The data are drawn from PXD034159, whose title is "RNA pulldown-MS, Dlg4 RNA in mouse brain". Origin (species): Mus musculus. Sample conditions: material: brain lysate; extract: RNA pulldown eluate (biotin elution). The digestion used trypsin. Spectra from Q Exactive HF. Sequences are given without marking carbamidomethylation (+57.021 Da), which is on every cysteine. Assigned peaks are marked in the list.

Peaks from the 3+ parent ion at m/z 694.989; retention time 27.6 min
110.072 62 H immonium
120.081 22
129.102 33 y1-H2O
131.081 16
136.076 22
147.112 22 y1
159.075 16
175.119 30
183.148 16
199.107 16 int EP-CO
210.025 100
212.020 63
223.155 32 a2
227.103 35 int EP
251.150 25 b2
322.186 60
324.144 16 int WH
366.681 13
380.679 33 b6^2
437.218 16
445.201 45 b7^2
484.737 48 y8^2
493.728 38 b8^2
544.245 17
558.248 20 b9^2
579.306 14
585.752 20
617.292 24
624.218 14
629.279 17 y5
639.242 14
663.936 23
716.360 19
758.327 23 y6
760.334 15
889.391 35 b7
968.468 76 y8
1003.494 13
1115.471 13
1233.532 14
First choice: HIWHGEEPEPLESHEEK
Probability: 0.99
Mods: none
Molecular formula: C92H131N25O31
Theoretical neutral mass: 2081.9443 Da
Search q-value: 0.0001